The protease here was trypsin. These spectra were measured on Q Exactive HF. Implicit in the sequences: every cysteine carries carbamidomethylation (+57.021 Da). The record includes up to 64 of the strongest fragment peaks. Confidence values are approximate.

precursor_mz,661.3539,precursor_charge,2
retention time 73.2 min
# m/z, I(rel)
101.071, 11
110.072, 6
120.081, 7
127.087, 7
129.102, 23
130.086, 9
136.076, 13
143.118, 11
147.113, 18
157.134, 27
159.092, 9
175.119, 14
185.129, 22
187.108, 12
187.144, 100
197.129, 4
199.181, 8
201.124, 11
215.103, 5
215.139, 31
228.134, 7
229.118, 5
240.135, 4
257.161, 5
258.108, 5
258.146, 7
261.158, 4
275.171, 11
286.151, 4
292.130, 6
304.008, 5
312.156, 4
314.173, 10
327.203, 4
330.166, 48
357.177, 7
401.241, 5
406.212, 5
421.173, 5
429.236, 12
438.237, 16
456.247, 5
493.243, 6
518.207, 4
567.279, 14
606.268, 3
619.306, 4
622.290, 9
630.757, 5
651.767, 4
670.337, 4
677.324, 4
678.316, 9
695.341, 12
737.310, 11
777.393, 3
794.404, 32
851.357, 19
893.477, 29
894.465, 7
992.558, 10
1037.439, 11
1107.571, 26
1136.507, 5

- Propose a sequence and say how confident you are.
  TLDVVVQEYQK
Confidence: firm, 99%

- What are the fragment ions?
  - immonium Q, 101.071
- y1-H2O, 129.102
- y1-NH3, 130.086
- immonium Y, 136.076
- y1, 147.113
- int. DV-CO, 187.108
- a2, 187.144
- b2-H2O, 197.129
- int. LD-CO, 201.124
- int. DV, 215.103
- b2, 215.139
- int. VQ, 228.134
- int. LD, 229.118
- y2-H2O, 257.161
- int. QE, 258.108
- y2-NH3, 258.146
- y2, 275.171
- int. YQ, 292.130
- b3-H2O, 312.156
- int. DVV, 314.173
- int. VVQ, 327.203
- b3, 330.166
- int. VQE, 357.177
- a4, 401.241
- int. QEY, 421.173
- b4, 429.236
- y3, 438.237
- int. VVQE, 456.247
- y4, 567.279
- y5-H2O, 677.324
- y5-NH3, 678.316
- y5, 695.341
- y6-NH3, 777.393
- y6, 794.404
- y7, 893.477
- y8, 992.558
- y9, 1107.571